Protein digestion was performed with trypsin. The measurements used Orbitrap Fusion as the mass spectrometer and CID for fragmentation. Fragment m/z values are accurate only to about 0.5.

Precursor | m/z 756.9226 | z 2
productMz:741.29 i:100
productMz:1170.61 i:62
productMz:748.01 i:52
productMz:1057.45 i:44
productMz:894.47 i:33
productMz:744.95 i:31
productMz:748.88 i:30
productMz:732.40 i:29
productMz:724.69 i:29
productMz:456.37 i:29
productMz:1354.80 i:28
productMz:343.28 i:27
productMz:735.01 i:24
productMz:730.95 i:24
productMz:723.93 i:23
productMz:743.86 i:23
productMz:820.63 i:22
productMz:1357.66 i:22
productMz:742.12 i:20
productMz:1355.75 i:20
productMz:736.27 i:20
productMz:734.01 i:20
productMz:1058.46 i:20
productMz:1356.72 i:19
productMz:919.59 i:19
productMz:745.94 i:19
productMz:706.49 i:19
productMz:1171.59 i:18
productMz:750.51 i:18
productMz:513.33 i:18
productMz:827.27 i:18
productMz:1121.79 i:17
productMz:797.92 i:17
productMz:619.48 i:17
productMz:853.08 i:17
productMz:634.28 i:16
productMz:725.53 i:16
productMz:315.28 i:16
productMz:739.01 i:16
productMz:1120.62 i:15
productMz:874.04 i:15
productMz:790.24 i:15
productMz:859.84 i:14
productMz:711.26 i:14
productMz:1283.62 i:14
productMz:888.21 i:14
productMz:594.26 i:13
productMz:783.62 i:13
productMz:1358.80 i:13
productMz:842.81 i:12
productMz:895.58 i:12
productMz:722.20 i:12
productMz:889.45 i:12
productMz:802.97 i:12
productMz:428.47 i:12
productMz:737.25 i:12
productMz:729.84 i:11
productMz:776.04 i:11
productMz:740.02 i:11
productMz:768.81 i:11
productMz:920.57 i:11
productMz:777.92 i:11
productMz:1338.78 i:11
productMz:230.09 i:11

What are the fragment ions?
m/z 315.28: a1
m/z 343.28: b1
m/z 456.37: b2
m/z 594.26: y5
m/z 619.48: b3
m/z 706.49: b4
m/z 748.01: precursor-H2O(2+)
m/z 820.63: b5
m/z 894.47: y8
m/z 895.58: y8+i
m/z 919.59: b6
m/z 920.57: b6+i
m/z 1057.45: y9
m/z 1058.46: y9+i
m/z 1120.62: b8
m/z 1170.61: y10
m/z 1171.59: y10+i
m/z 1338.78: b10

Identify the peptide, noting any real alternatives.
[+229.1629]-LLYSNVSNFAR
Estimated confidence: confident
Not ruled out: none found

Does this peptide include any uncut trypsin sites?
None present.

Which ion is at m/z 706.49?
m/z 706.49 is labelled b4, which refers to the first 4 residues (LLYS), charge 1+.

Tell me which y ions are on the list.
y5, y8, y9 and y10.